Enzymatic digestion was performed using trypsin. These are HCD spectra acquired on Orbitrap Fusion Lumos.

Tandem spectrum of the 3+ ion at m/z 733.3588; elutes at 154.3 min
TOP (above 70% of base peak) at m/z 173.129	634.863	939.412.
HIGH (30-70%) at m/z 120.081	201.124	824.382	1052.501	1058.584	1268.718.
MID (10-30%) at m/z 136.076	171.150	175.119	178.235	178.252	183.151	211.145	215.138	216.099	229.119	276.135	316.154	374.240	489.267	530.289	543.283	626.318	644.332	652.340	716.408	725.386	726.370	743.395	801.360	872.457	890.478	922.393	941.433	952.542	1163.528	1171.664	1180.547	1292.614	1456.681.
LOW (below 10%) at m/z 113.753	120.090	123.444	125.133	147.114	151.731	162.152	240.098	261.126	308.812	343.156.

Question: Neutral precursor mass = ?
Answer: Take the m/z, subtract 1.00728, multiply what remains by 3, and you get 2197.055 Da.

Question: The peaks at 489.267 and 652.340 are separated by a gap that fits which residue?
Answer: The gap equals 163.073 and corresponds to tyrosine (Y), which has a residue mass of 163.063.

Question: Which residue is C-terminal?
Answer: Lysine, K.

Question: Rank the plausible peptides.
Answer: TVDLTNVFQQIDGDYDNLK
Probability correct: 0.99

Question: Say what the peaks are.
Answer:
147.114	y1
374.240	y3
489.267	y4
652.340	y5
824.382	y7
939.412	y8
1052.501	y9
1180.547	y10
201.124	b2
316.154	b3
530.289	b5
644.332	b6
743.395	b7
890.478	b8
922.393	y8-NH3
1163.528	y10-NH3
626.318	b6-H2O
725.386	b7-H2O
726.370	b7-NH3
872.457	b8-H2O
173.129	a2
215.138	LT internal
216.099	TN internal
229.119	DL internal
276.135	FQ internal
120.081	Imm-F
136.076	Imm-Y

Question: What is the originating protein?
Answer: Peptidase M20 dimerisation domain-containing protein (pes-9, O18000), residues 2 to 20.

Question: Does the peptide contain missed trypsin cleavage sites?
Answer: Count: 0.

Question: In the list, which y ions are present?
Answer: y1, y3, y4, y5, y7, y8, y9 and y10.

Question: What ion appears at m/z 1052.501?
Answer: The ion y9 accounts for m/z 1052.501: the last 9 residues (IDGDYDNLK), charge 1+.